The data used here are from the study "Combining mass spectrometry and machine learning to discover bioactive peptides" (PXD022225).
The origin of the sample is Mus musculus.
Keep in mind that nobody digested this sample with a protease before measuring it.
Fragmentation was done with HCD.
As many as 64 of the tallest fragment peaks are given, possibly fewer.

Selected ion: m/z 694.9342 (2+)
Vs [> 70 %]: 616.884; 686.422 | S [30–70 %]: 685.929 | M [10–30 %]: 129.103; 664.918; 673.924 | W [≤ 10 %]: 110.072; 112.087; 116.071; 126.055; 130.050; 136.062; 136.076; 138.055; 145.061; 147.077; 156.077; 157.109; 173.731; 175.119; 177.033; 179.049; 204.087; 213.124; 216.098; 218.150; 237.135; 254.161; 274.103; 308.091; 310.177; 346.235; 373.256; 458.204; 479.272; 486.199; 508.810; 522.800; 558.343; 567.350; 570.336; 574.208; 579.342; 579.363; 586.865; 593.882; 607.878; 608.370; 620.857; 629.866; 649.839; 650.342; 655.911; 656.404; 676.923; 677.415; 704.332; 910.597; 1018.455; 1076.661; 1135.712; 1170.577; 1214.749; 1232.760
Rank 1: RPPQPVKGRVVR
Certainty: near certain
Modifications: none; Chemical formula: C61H109N23O14; Precursor error: +1.0 ppm; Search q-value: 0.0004; Species: Mus musculus; Measured neutral mass: 1387.854 Da
Annotation: 175.119: y1, 373.256: y3, 910.597: y8, 1135.712: y10, 1232.760: y11, 616.884: y11²⁺, 254.161: b2, 479.272: b4, 508.810: b9²⁺, 558.343: b10²⁺, 1214.749: b11, 607.878: b11²⁺, 157.109: y1-H2O, 608.370: y11-NH3²⁺, 237.135: b2-NH3, 685.929: precursor-H2O²⁺, 686.422: precursor-NH3²⁺, 112.087: imm. R-NH3